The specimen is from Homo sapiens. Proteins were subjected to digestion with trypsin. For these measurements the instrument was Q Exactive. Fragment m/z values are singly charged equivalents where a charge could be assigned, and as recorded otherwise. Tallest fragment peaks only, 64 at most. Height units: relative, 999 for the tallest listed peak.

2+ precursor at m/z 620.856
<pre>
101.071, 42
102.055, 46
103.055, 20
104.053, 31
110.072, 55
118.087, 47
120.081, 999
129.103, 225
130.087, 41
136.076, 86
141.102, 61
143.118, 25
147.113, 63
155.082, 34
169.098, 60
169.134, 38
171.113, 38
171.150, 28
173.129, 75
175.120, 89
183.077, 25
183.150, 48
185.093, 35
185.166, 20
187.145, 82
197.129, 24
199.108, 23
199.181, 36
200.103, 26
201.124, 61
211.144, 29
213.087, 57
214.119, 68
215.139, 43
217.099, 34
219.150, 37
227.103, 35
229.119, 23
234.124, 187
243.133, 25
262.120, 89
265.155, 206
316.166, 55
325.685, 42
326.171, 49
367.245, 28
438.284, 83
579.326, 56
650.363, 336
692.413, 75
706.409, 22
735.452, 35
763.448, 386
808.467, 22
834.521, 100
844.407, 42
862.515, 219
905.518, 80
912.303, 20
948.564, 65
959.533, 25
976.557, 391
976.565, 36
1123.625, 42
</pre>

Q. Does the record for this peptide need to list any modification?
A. Negative.

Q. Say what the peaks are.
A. 118.087 = y1 | 120.081 = Imm-F | 141.102 = a2 | 169.098 = b2 | 183.150 = int PI-CO | 185.093 = int PD-CO | 201.124 = int DI-CO | 211.144 = int PI | 213.087 = int PD | 214.119 = int VN | 229.119 = int DI | 234.124 = int NF-CO | 262.120 = int NF | 265.155 = y2 | 325.685 = b6^2+ | 326.171 = int PDI | 367.245 = int PIR | 438.284 = b4 | 579.326 = int PIRPD | 650.363 = b6 | 692.413 = int PIRPDI | 735.452 = a7 | 763.448 = b7 | 834.521 = a8 | 862.515 = b8 | 948.564 = a9 | 959.533 = y8 | 976.557 = b9 | 1123.625 = b10

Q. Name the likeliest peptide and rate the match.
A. APIRPDIVNFV [99%]